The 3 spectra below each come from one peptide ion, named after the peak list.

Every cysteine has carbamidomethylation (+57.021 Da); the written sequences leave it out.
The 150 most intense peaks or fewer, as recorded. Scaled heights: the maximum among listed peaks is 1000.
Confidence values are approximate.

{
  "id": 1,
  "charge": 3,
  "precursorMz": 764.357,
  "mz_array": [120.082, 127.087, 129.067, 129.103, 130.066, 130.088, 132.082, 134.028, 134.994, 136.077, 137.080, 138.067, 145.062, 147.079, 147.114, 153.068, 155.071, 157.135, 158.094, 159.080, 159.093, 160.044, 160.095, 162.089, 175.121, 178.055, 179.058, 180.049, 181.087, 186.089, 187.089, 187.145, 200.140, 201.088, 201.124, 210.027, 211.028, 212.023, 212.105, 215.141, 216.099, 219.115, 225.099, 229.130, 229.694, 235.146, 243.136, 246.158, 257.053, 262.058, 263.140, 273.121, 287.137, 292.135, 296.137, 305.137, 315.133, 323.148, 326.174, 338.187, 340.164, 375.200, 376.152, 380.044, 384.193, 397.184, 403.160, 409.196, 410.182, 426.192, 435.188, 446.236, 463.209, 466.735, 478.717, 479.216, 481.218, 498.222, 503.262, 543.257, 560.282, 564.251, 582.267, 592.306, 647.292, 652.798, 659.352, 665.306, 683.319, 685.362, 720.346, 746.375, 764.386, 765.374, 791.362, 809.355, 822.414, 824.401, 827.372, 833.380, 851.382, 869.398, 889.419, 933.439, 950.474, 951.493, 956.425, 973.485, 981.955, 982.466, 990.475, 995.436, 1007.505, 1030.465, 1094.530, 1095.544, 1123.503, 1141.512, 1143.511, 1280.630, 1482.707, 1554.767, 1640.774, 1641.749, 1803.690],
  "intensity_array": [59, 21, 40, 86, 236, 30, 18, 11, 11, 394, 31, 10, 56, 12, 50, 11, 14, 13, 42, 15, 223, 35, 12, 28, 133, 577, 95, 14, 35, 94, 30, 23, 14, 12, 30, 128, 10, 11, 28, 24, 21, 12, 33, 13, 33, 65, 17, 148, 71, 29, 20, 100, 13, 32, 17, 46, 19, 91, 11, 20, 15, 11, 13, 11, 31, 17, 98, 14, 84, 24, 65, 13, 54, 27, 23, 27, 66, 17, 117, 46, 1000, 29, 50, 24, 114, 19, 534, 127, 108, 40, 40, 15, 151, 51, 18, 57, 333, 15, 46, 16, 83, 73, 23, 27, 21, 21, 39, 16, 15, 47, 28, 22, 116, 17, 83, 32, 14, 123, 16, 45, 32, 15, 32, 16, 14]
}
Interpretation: NAHSATTWSGQYVGGAEARINT (fairly confident)
Elemental formula: C97H147N31O34
Matched intensity: 26%
Source protein: Streptavidin (P22629)
Neutral mass: 2290.049 Da
Peak labels: 136.077 imm Y; 137.080 imm Y M+1; 158.094 a2; 159.093 imm W; 160.095 imm W M+1; 186.089 b2; 216.099 y2-H2O; 273.121 SGQ internal; 296.137 AHS internal; 305.137 b3-H2O; 315.133 GGAE internal; 323.148 b3; 397.184 HSAT internal; 410.182 b4; 426.192 b8-H2O++; 463.209 b5-H2O; 478.717 b9++; 479.216 b9++ M+1; 481.218 b5; 498.222 b10-H2O++; 564.251 b6-H2O; 582.267 b6; 652.798 b12++; 665.306 b7-H2O; 683.319 b7; 685.362 y6-H2O; 851.382 b8-H2O; 869.398 b8; 956.425 b9; 995.436 b10-H2O; 1123.503 b11-H2O; 1141.512 b11

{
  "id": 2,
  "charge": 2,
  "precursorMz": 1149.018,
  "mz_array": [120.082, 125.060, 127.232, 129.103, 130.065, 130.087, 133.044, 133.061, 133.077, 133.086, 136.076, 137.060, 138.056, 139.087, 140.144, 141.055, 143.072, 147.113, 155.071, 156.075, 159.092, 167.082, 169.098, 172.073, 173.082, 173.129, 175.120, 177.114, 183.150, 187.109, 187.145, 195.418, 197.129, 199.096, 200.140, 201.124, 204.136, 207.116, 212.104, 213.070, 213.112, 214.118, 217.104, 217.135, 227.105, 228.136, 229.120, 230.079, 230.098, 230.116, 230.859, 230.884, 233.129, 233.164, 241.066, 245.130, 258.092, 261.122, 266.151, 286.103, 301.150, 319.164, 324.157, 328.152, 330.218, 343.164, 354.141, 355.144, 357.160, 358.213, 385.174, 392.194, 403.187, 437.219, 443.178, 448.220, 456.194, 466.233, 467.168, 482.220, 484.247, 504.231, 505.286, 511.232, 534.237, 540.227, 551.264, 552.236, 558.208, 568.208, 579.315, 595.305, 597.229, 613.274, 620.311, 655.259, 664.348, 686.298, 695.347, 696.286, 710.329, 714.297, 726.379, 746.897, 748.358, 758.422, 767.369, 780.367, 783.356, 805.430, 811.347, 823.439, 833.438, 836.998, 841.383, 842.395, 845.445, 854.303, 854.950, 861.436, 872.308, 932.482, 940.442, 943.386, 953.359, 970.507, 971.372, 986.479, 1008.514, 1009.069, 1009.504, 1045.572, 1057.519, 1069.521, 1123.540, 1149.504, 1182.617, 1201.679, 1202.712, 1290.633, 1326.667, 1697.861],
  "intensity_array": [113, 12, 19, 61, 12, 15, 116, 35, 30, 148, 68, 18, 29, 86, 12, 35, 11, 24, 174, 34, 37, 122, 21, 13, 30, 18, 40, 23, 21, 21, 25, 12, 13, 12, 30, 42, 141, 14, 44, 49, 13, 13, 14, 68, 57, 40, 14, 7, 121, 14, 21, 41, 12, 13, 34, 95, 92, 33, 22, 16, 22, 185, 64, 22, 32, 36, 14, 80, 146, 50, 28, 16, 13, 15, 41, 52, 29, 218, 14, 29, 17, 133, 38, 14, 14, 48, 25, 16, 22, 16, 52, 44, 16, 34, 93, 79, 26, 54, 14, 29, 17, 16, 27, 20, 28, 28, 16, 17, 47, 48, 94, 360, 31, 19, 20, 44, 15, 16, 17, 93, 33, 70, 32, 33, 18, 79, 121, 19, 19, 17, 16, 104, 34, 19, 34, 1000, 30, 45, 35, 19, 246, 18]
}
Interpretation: CPPETDDGVPCVFPFIFN[Deamidated]GK (confident)
Elemental formula: C104H149N23O32S2
Matched intensity: 40%
Source protein: Cation-independent mannose-6-phosphate receptor (IGF2R, P11717)
Neutral mass: 2296.021 Da
Peak labels: 120.082 imm F; 129.103 y1-H2O; 130.087 y1-NH3; 133.044 a1; 147.113 y1; 187.109 y2-NH3; 204.136 y2; 230.098 a2; 258.092 b2; 301.150 y3-H2O; 319.164 y3; 324.157 PPE internal; 328.152 PET internal; 355.144 b3; 357.160 VPC internal; 358.213 PFI internal; 443.178 PETD internal; 448.220 y4-H2O; 466.233 y4; 504.231 PCVF internal; 505.286 FPFI internal; 558.208 PETDD internal; 579.315 y5; 620.311 PFIFN[Deamidated] internal; 655.259 PPETDD internal; 726.379 y6; 823.439 y7; 854.303 b8-H2O; 872.308 b8; 943.386 a9; 953.359 b9-H2O; 970.507 y8; 971.372 b9; 1326.667 y11

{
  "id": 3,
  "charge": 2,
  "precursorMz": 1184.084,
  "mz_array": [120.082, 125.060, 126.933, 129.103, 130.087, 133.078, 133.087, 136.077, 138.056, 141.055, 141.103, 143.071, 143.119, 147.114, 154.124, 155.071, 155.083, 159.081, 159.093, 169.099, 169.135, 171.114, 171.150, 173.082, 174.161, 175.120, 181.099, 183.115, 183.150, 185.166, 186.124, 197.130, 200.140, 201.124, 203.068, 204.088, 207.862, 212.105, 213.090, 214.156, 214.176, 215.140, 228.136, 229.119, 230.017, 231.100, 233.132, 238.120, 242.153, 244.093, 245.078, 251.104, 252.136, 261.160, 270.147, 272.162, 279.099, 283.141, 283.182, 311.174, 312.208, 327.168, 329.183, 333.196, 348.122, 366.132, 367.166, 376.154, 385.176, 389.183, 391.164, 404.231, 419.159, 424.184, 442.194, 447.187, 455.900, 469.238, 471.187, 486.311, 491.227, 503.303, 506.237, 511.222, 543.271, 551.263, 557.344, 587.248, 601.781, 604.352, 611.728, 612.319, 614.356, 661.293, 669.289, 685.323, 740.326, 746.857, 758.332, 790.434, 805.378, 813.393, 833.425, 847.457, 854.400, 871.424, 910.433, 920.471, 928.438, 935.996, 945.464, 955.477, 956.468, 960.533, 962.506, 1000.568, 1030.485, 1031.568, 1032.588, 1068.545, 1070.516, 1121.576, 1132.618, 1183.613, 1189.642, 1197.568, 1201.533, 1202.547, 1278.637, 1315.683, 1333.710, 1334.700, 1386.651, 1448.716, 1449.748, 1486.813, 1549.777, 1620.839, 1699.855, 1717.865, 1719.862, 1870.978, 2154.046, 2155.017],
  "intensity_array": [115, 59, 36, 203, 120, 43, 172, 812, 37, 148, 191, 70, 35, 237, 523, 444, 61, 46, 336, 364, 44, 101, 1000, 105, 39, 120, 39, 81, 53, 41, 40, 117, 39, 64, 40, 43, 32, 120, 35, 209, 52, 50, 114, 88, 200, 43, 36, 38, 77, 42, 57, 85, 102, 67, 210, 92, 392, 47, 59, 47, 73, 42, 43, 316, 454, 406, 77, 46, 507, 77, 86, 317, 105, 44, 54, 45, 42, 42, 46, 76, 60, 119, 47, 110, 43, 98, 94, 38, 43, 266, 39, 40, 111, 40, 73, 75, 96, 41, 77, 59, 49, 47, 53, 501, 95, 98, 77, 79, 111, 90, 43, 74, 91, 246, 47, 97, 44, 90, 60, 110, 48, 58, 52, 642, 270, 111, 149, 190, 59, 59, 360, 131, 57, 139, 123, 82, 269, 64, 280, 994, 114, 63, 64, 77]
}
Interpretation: GRYDSAPATDGSGTALGWTVAWK (fairly confident)
Elemental formula: C105H155N29O34
Matched intensity: 42%
Source protein: Streptavidin (P22629)
Neutral mass: 2366.153 Da
Peak labels: 129.103 y1-H2O; 130.087 y1-NH3; 136.077 imm Y; 147.114 y1; 159.093 imm W; 242.153 ALG internal; 252.136 PAT-H2O internal; 270.147 PAT internal; 272.162 TVA internal; 327.168 SAPA internal; 333.196 y2; 348.122 YDS-H2O internal; 366.132 YDS internal; 385.176 PATD internal; 404.231 y3; 442.194 PATDG internal; 503.303 y4; 604.352 y5; 790.434 y6; 847.457 y7; 960.533 y8; 1031.568 y9; 1132.618 y10; 1189.642 y11; 1315.683 y13-H2O; 1333.710 y13; 1448.716 y14; 1549.777 y15; 1620.839 y16; 1699.855 y17-H2O; 1717.865 y17; 2154.046 y21

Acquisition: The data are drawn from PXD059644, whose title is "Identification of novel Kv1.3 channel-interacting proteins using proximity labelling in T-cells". In terms of species, the sample is from Homo sapiens. The protein sample was treated with trypsin for digestion. The mass spectrometer was Q Exactive. Where isotope peaks gave a fragment's charge, it was converted to its singly charged m/z.